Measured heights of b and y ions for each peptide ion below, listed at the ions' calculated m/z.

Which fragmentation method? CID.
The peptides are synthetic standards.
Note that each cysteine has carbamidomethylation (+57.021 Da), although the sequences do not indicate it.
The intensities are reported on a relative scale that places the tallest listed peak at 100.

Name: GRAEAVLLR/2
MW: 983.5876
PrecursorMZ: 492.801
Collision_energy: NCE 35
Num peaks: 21
175.119 48 y1
214.130 16 b2
243.127 1 b5²⁺
285.167 5 b3
286.200 1 y5²⁺
288.203 9 y2
292.661 1 b6²⁺
349.203 4 b7²⁺
386.240 9 y7²⁺
401.287 24 y3
405.745 1 b8²⁺
414.210 32 b4
464.290 36 y8²⁺
485.247 8 b5
500.355 17 y4
571.393 73 y5
584.315 38 b6
697.399 80 b7
700.435 32 y6
771.472 100 y7
810.483 76 b8

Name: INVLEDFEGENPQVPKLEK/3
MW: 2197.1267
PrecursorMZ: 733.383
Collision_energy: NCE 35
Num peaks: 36
228.134 71 b2
259.171 1 y4²⁺
276.155 2 y2
307.697 4 y5²⁺
327.203 100 b3
357.231 6 y6²⁺
389.239 2 y3
421.261 3 y7²⁺
440.287 28 b4
469.787 31 y8²⁺
517.334 3 y4
526.809 23 y9²⁺
569.329 33 b5
591.330 9 y10²⁺
614.387 97 y5
619.841 86 y11²⁺
684.356 82 b6
684.362 82 y12²⁺
713.456 21 y6
757.896 78 y13²⁺
831.425 14 b7
841.514 3 y7
938.567 32 y8
960.467 16 b8
961.997 13 b17²⁺
1017.489 6 b9
1052.610 6 y9
1146.531 8 b10
1181.652 1 y10
1238.674 2 y11
1260.574 13 b11
1357.627 5 b12
1367.717 1 y12
1485.686 1 b13
1584.754 2 b14
1629.812 1 y14

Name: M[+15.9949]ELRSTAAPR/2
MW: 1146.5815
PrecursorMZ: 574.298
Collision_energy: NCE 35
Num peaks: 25
175.119 1 y1
258.150 1 y5²⁺
272.172 4 y2
277.085 1 b2
301.666 1 y6²⁺
317.155 1 b5²⁺
343.209 2 y3
379.717 1 y7²⁺
390.169 1 b3
414.246 2 y4
436.259 100 y8²⁺
438.716 1 b8²⁺
487.242 1 b9²⁺
500.780 1 y9²⁺
515.294 3 y5
546.270 4 b4
602.326 8 y6
633.302 1 b5
734.350 1 b6
758.427 1 y7
805.387 2 b7
871.511 1 y8
876.424 13 b8
973.477 2 b9
1000.553 1 y9

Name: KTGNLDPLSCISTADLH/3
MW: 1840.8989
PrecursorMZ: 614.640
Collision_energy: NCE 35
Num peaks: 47
201.111 1 b4²⁺
228.116 1 y4²⁺
230.150 1 b2
269.161 7 y2
278.640 1 y5²⁺
287.171 1 b3
315.166 1 b6²⁺
322.156 2 y6²⁺
363.693 2 b7²⁺
378.698 3 y7²⁺
384.188 10 y3
401.214 1 b4
420.235 2 b8²⁺
455.225 19 y4
458.713 7 y8²⁺
463.751 4 b9²⁺
514.298 7 b5
543.766 10 b10²⁺
556.273 25 y5
558.771 3 y10²⁺
600.308 65 b11²⁺
607.298 13 y11²⁺
629.325 11 b6
643.305 100 y6
664.811 5 y12²⁺
694.348 12 b13²⁺
721.353 7 y13²⁺
726.378 2 b7
729.867 14 b14²⁺
756.389 17 y7
778.375 3 y14²⁺
787.380 10 b15²⁺
806.885 1 y15²⁺
839.462 13 b8
843.922 3 b16²⁺
857.409 2 y16²⁺
916.419 6 y8
926.494 7 b9
1003.451 7 y9
1086.525 5 b10
1116.535 1 y10
1199.609 2 b11
1213.588 1 y11
1286.641 1 b12
1328.615 1 y12
1441.699 1 y13
1458.726 1 b14

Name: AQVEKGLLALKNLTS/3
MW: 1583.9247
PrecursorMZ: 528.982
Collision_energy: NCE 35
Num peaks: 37
200.103 7 b2
207.098 6 y2
281.663 1 y5²⁺
299.171 3 b3
307.169 1 b6²⁺
320.182 1 y3
338.205 4 y6²⁺
363.711 3 b7²⁺
373.724 7 y7²⁺
420.253 14 b8²⁺
428.214 3 b4
430.266 6 y8²⁺
434.225 2 y4
455.771 19 b9²⁺
486.808 1 y9²⁺
512.313 17 b10²⁺
515.319 1 y10²⁺
556.309 1 b5
562.320 18 y5
576.361 6 b11²⁺
579.366 1 y11²⁺
613.330 2 b6
633.382 9 b12²⁺
643.888 10 y12²⁺
675.404 25 y6
689.924 46 b13²⁺
693.422 28 y13²⁺
726.414 10 b7
740.448 100 b14²⁺
746.441 16 y7
757.451 1 y14²⁺
839.499 9 b8
859.525 2 y8
910.536 7 b9
1023.620 6 b10
1029.630 1 y10
1151.715 1 b11

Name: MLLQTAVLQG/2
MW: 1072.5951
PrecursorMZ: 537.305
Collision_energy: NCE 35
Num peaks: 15
204.098 13 y2
245.132 2 b2
317.182 46 y3
358.216 5 b3
416.250 46 y4
486.274 22 b4
487.287 12 y5
587.322 5 b5
588.335 14 y6
658.359 48 b6
716.394 7 y7
757.428 100 b7
829.478 4 y8
870.512 28 b8
998.570 1 b9

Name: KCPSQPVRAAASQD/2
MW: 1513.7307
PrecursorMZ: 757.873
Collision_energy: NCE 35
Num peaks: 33
262.103 2 y2
289.133 13 b2
349.135 3 y3
409.212 1 y8²⁺
420.173 2 y4
457.738 1 y9²⁺
473.218 6 b4
477.253 1 b8²⁺
491.210 1 y5
512.771 2 b9²⁺
548.290 3 b10²⁺
562.247 2 y6
565.283 1 y11²⁺
583.809 18 b11²⁺
601.276 3 b5
613.810 11 y12²⁺
627.325 8 b12²⁺
691.354 21 b13²⁺
693.825 51 y13²⁺
698.329 1 b6
718.348 10 y7
797.397 3 b7
817.416 1 y8
914.469 60 y9
953.499 3 b8
1024.536 4 b9
1042.528 3 y10
1095.573 6 b10
1129.560 6 y11
1166.610 6 b11
1226.612 100 y12
1253.642 2 b12
1386.643 9 y13

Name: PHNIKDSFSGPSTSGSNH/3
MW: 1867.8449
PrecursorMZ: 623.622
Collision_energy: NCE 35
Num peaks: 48
175.085 1 b3²⁺
179.079 1 y3²⁺
235.119 28 b2
251.106 2 y5²⁺
270.120 2 y2
301.630 2 y6²⁺
345.146 5 y7²⁺
349.162 5 b3
353.188 3 b6²⁺
357.152 4 y3
393.672 22 y8²⁺
414.173 13 y4
422.183 21 y9²⁺
462.246 14 b4
465.699 7 y10²⁺
470.238 14 b8²⁺
501.205 22 y5
513.754 19 b9²⁺
539.233 4 y11²⁺
542.265 27 b10²⁺
582.749 18 y12²⁺
590.341 15 b5
590.791 15 b11²⁺
602.253 48 y6
634.307 7 b12²⁺
640.263 6 y13²⁺
684.831 13 b13²⁺
689.285 10 y7
704.310 13 y14²⁺
705.368 11 b6
728.347 12 b14²⁺
760.852 17 y15²⁺
786.338 25 y8
792.400 7 b7
817.874 100 y16²⁺
843.359 26 y9
857.395 27 b17²⁺
886.403 9 y17²⁺
930.391 16 y10
939.468 9 b8
1026.500 7 b9
1077.460 1 y11
1083.522 12 b10
1164.492 1 y12
1180.575 1 b11
1279.519 2 y13
1368.654 1 b13
1520.698 1 y15

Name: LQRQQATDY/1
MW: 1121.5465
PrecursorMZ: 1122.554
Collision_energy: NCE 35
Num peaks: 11
398.156 3 y3
398.251 3 b3
526.310 2 b4
597.251 1 y5
654.368 1 b5
725.310 2 y6
725.405 2 b6
826.453 2 b7
881.411 4 y7
941.480 100 b8
1009.470 1 y8

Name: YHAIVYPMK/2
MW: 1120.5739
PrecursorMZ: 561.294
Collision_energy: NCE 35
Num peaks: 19
243.129 1 b4²⁺
278.153 1 y2
301.130 55 b2
372.167 18 b3
374.195 1 b6²⁺
375.206 8 y3
422.721 1 b7²⁺
479.763 28 y8²⁺
485.251 8 b4
488.241 1 b8²⁺
538.269 11 y4
584.319 8 b5
637.338 13 y5
747.382 9 b6
750.422 24 y6
821.459 100 y7
844.435 1 b7
958.518 1 y8
975.476 4 b8

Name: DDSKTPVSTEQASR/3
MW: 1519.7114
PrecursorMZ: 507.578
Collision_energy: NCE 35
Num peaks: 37
167.098 2 y3²⁺
175.119 4 y1
231.061 27 b2
231.127 27 y4²⁺
262.151 31 y2
274.122 1 b5²⁺
295.648 7 y5²⁺
318.093 4 b3
322.648 9 b6²⁺
333.188 45 y3
372.182 50 b7²⁺
415.698 15 b8²⁺
439.222 5 y8²⁺
446.188 10 b4
461.247 100 y4
487.749 12 y9²⁺
530.743 65 b10²⁺
538.273 12 y10²⁺
547.236 10 b5
590.289 39 y5
594.773 30 b11²⁺
602.320 9 y11²⁺
630.291 32 b12²⁺
644.289 9 b6
645.836 100 y12²⁺
673.807 13 b13²⁺
691.337 19 y6
703.350 2 y13²⁺
743.357 58 b7
778.369 38 y7
830.389 22 b8
877.437 1 y8
931.437 6 b9
974.490 1 y9
1060.479 4 b10
1075.538 1 y10
1188.538 1 b11

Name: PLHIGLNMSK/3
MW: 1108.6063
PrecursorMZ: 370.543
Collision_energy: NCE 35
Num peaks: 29
147.113 10 y1
174.605 4 b3²⁺
183.096 4 y3²⁺
211.144 3 b2
231.147 11 b4²⁺
234.145 21 y2
240.118 4 y4²⁺
259.658 38 b5²⁺
296.660 5 y5²⁺
316.200 22 b6²⁺
325.171 5 y6²⁺
348.203 100 b3
365.185 64 y3
373.221 2 b7²⁺
381.713 25 y7²⁺
438.742 15 b8²⁺
450.242 16 y8²⁺
461.287 11 b4
479.228 76 y4
482.258 14 b9²⁺
506.784 64 y9²⁺
518.309 44 b5
592.312 39 y5
631.393 14 b6
649.334 80 y6
745.436 14 b7
762.418 9 y7
876.476 2 b8
899.477 1 y8

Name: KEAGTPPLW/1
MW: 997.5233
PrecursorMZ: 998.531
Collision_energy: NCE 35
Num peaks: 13
318.181 1 y2
329.182 1 b3
386.203 1 b4
415.234 5 y3
487.251 4 b5
512.287 100 y4
584.304 1 b6
613.334 2 y5
670.356 1 y6
681.357 1 b7
741.393 2 y7
794.441 19 b8
870.436 1 y8